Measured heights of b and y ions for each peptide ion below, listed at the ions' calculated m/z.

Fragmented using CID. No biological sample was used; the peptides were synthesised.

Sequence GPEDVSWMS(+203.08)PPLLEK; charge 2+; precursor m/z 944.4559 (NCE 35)
276.155	1	y2
389.239	12	y3
399.151	4	b4
498.219	21	b5
585.251	11	b6
599.376	4	y5
696.429	100	y6
771.331	18	b7
802.897	2	y12(2+)
867.419	2	y13(2+)
902.371	35	b8
915.945	16	y14(2+)
986.540	23	y7
1117.581	18	y8
1192.483	3	b9
1303.660	6	y9
1390.692	14	y10
1489.761	2	y11
1499.672	1	b12

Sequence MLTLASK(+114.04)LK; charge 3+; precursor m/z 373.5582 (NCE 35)
147.113	13	y1
245.132	35	b2
251.671	2	y3(2+)
260.197	13	y2
295.187	9	y4(2+)
330.706	12	y5(2+)
346.180	11	b3
387.248	9	y6(2+)
430.239	5	b7(2+)
437.771	68	y7(2+)
459.264	7	b4
486.781	3	b8(2+)
494.313	53	y8(2+)
502.335	100	y3
530.301	2	b5
589.367	19	y4
617.333	1	b6
660.404	45	y5
773.488	7	y6

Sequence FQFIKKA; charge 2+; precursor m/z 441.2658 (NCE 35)
218.150	14	y2
276.134	58	b2
303.702	1	y5(2+)
346.245	14	y3
367.732	9	y6(2+)
396.742	28	b6(2+)
423.203	25	b3
459.329	12	y4
536.287	7	b4
606.397	100	y5
664.382	4	b5
734.456	4	y6
792.477	2	b6

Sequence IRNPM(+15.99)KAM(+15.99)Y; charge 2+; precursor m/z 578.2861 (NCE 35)
182.081	3	y1
264.628	26	y4(2+)
270.192	37	b2
329.117	31	y2
378.713	3	b6(2+)
384.235	29	b3
400.154	40	y3
414.231	69	b7(2+)
481.288	17	b4
487.749	100	b8(2+)
521.744	9	y8(2+)
528.249	23	y4
628.324	63	b5
675.284	20	y5
756.419	89	b6
772.337	14	y6
827.456	57	b7
886.380	26	y7

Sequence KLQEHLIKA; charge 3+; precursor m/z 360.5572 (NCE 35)
218.150	10	y2
242.186	10	b2
291.192	5	y5(2+)
318.677	25	b5(2+)
331.234	35	y3
375.219	5	b6(2+)
419.743	10	y7(2+)
431.761	15	b7(2+)
444.318	30	y4
476.285	100	y8(2+)
495.808	35	b8(2+)

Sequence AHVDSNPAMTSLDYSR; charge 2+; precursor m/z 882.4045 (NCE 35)
308.172	10	b3
423.199	9	b4
425.214	13	y3
510.231	4	b5
540.241	8	y4
624.274	29	b6
653.325	6	y5
721.326	4	b7
740.357	17	y6
778.357	3	y14(2+)
792.363	9	b8
841.405	30	y7
846.886	11	y15(2+)
923.404	16	b9
972.445	15	y8
1024.452	9	b10
1043.483	7	y9
1111.484	3	b11
1140.535	100	y10
1224.568	5	b12
1254.578	18	y11
1339.595	16	b13
1341.610	19	y12
1456.637	34	y13
1502.658	4	b14
1555.706	39	y14
1589.690	2	b15

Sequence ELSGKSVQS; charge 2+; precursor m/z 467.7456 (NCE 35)
234.108	53	y2
243.134	53	b2
330.166	6	b3
333.177	12	y3
346.682	41	y7(2+)
415.224	88	b8(2+)
420.209	18	y4
605.325	47	y6
692.357	100	y7
701.383	18	b7
829.441	12	b8

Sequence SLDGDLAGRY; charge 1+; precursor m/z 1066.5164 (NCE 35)
466.241	2	y4
579.325	63	y5
672.320	2	b7
694.352	1	y6
751.373	100	y7
866.400	4	y8
885.442	14	b9

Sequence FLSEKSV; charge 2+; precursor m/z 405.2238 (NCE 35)
205.118	2	y2
261.160	37	b2
333.213	2	y3
346.684	3	b6(2+)
348.192	3	b3
462.256	3	y4
549.288	100	y5
605.329	1	b5
662.372	3	y6
692.361	3	b6